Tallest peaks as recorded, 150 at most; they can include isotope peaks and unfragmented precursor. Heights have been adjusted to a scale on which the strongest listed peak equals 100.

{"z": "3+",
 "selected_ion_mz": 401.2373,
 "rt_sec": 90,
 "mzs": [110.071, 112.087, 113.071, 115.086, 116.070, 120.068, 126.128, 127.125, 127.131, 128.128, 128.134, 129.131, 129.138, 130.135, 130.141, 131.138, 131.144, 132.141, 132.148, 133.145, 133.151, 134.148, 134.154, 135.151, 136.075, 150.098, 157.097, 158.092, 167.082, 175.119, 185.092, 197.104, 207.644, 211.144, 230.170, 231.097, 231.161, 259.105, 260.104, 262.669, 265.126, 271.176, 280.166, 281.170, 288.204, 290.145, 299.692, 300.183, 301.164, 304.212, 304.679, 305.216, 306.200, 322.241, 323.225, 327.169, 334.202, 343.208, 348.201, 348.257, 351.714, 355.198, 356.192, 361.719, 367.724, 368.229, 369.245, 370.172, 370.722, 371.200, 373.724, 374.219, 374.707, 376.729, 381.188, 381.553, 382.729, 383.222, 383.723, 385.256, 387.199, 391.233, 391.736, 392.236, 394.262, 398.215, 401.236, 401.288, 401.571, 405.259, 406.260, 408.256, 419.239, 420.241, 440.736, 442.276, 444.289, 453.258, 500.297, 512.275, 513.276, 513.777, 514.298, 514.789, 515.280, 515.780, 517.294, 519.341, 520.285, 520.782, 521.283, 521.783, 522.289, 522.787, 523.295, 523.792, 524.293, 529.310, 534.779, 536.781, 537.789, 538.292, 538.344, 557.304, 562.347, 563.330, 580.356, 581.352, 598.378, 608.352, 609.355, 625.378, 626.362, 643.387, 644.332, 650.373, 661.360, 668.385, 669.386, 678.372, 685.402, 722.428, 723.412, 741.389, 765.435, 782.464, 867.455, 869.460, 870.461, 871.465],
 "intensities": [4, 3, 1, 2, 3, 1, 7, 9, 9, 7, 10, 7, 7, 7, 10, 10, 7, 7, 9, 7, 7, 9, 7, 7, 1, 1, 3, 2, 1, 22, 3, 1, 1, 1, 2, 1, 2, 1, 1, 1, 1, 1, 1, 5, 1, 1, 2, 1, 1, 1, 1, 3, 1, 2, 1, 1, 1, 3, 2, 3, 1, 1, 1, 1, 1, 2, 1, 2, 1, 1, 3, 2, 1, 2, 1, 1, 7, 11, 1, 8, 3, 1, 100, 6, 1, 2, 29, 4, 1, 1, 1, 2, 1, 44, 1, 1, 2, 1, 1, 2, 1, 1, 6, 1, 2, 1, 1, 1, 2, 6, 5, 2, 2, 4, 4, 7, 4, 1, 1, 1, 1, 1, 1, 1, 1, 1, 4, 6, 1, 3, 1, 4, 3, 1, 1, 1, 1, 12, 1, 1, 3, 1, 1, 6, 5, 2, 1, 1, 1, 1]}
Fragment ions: y7++ = 391.736, b1 = 420.241, parent+++ = 401.236, y1 = 175.119, y6-NH3 = 668.385, y7-NH3++ = 383.222, tag reporter = 131.138, tag reporter = 130.141, tag reporter = 128.134, tag reporter = 127.125, tag reporter = 134.148, tag reporter = 127.131, tag reporter = 132.148, y3 = 385.256, tag reporter = 134.154, tag reporter = 133.151, tag reporter = 132.141, tag reporter = 130.135, tag reporter = 128.128, tag reporter = 126.128, tag reporter = 129.131, tag reporter = 129.138, tag reporter = 133.145, y7-H2O++ = 382.729, tag reporter = 131.144, tag reporter = 135.151, y7++ isotope = 392.236, b7++ = 514.298, y5-NH3 = 581.352, y7-NH3 = 765.435, R-NH3 immonium = 112.087, internal PS = 185.092, internal PSGRPL = 608.352, internal PS-CO = 157.097, intact tag = 305.216, y6++ = 343.208, internal PSGR = 398.215, y1-NH3 = 158.092, y7 = 782.464, y3-NH3 = 368.229, y5++ = 299.692, y6-H2O++ = 334.202, y7-NH3++ isotope = 383.723, b2 = 517.294, internal PSGRPL isotope = 609.355, y4-NH3++ = 262.669, internal PL = 211.144, y5 = 598.378, parent+++ isotope = 401.571, internal SGR = 301.164, y2 = 288.204, internal PS-H2O = 167.082, y6-NH3 isotope = 669.386, y2-NH3 = 271.176
Hits:
  (tmtpro)-DPSGRPLR: 0.95
Calculated mass: 1200.6900 Da; Bond coverage: 6 of 7; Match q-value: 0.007; Species: Homo sapiens; Neutral mass: 1200.690 Da; Residues the ladder does not order: G4-R5

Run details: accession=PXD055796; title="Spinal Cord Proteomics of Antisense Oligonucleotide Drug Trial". The biological material was derived from Homo sapiens. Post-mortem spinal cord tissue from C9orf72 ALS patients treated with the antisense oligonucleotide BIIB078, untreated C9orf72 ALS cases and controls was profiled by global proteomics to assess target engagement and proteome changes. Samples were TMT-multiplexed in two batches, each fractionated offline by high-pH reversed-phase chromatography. The sample was digested using trypsin. Which instrument and fragmentation? Orbitrap Astral and HCD.